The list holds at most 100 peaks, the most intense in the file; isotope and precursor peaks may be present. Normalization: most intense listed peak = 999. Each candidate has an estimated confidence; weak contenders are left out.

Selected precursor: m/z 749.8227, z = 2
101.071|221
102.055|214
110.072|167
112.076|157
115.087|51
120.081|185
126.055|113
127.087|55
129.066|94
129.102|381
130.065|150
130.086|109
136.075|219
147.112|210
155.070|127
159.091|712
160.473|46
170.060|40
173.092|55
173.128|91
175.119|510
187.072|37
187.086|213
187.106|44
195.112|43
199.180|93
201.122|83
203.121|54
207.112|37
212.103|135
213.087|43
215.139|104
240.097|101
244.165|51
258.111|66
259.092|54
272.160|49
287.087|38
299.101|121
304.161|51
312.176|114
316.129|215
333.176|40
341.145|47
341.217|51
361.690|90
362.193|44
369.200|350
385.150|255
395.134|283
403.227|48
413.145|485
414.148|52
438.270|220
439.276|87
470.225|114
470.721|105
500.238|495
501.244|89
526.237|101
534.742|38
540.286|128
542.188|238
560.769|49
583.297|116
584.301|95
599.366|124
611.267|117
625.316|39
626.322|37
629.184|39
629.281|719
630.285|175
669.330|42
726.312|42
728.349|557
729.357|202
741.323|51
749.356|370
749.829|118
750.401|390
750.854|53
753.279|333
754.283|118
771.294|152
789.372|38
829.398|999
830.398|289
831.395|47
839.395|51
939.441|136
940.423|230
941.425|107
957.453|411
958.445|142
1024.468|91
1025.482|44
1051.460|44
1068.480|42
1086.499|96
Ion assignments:
  829.398 y7
  629.281 y5
  159.091 imm. W
  728.349 y6
  175.119 y1
  500.238 y4
  413.145 b3
  957.453 y8
  369.200 y3
  753.279 b6-H2O
  830.398 y7 isotope
  395.134 b3-H2O
  385.150 a3
  542.188 b4
  940.423 y8-NH3
  101.071 imm. Q
  316.129 int. WE
  102.055 imm. E
  729.357 y6 isotope
  630.285 y5 isotope
  110.072 imm. H
  771.294 b6
  939.441 y8-H2O
  754.283 b6-H2O isotope
  611.267 y5-H2O
  470.225 y8-H2O++
  312.176 y2
  941.425 y8-NH3 isotope
  1086.499 y9
  173.128 int. TV-CO
  501.244 y4 isotope
  201.122 int. TV
  414.148 b3 isotope
  831.395 y7 2nd isotope
  1068.480 y9-H2O
  534.742 y9-H2O++
Peptide call: (-17.03)-QDWEQTVEMGHR (99%)
PTMs: cyclisation to pyroglutamate on the N-terminus
Chemical formula: C63H91N19O22S
Calculated monoisotopic mass: 1497.6307 Da
Stretches of unproven order: Q1-W3

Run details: Organism of origin: Homo sapiens. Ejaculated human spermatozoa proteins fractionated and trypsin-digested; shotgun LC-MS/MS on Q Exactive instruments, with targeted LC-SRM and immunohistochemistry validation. Sample details: material: ejaculated spermatozoa. Proteins were subjected to digestion with trypsin. For these spectra the fragmentation method was HCD.